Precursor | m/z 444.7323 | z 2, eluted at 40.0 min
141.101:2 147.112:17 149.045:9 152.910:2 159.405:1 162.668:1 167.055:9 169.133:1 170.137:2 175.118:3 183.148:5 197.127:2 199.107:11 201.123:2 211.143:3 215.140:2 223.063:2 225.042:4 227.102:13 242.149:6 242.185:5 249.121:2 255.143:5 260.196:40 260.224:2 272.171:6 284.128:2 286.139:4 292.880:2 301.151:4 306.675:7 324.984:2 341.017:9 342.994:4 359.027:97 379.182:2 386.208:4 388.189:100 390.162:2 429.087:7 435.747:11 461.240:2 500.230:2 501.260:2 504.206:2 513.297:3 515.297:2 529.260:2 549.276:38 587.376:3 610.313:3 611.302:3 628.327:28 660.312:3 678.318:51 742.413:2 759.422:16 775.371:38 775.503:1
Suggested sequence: LPEYNPR (prob. 99%)
Modifications: none
Formula: C40H61N11O12
Calculated mass: 887.4501 Da
Precursor mass error: -0.1 ppm
Explained intensity: 46%
Bond coverage: 5 of 6
Protein: Protein RCC2 (RCC2, Q9P258)
Observed mass: 887.450 Da
Annotation: 175.12 [y1], 183.15 [a2], 199.11 [int. PE-CO], 211.14 [b2], 227.10 [int. PE], 255.14 [y2-NH3], 272.17 [y2], 379.18 [y6-H2O 2+], 388.19 [y6 2+], 390.16 [int. PEY], 504.21 [int. PEYN], 549.28 [y4], 660.31 [y5-H2O], 678.32 [y5], 775.37 [y6]
Looks chimeric with: KGDIVDIK (2+, m/z 444.26): 147.11 [y1], 260.20 [y2], 301.15 [b3], 513.30 [b5], 587.38 [y5], 628.33 [b6], 759.42 [y7]

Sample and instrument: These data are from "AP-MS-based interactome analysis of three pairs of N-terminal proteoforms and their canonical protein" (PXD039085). In terms of species, the sample is from Homo sapiens. Sample conditions: strain: HEK293T; material: cells (anti-FLAG pull-down from lysate); treatment: bait PAIP1-FLAG canonical (full-length). The proteins had been digested by trypsin. Data were collected with HCD fragmentation on Q Exactive HF.